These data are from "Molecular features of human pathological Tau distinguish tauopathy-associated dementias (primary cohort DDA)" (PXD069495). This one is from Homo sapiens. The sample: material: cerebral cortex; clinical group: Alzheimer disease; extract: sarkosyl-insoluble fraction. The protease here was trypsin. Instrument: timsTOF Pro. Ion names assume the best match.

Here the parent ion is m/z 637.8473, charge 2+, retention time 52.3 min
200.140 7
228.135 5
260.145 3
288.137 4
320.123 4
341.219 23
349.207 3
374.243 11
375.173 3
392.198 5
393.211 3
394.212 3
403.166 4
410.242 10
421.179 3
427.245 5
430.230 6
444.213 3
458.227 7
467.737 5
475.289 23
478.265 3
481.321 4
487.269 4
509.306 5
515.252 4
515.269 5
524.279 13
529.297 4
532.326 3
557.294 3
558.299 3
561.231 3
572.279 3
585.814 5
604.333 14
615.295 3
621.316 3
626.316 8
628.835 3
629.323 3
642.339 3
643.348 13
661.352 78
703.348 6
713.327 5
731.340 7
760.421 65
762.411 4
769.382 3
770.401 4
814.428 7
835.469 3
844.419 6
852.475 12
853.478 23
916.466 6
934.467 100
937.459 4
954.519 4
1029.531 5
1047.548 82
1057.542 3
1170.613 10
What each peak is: 374.24 (y4+); 475.29 (y5+ +T); 604.33 (y6+ +E); 661.35 (y7+ +G); 760.42 (y8+ +V); 934.47 (y9+ +C(+71.04)); 467.74 (y9++); 1047.55 (y10+ +L); 524.28 (y10++); 228.14 (b2+ +NI); 341.22 (b3+ +L); 515.27 (b4+ +C(+71.04)); 643.35 (y7-H2O+); 916.47 (y9-H2O+); 1029.53 (y10-H2O+); 200.14 (a2+); 487.27 (a4+); 628.84 (precursor-H2O++); 629.32 (precursor-NH3++); 260.15 (internal LC(+71.04)-CO); 288.14 (internal LC(+71.04))
Putative peptide: NILC(+71.04)VGETGIGK
Confidence: 50%
Other candidates: NILC(+71.04)VGETGLGK, probability 50%
The sequence fits with Ile and with Leu.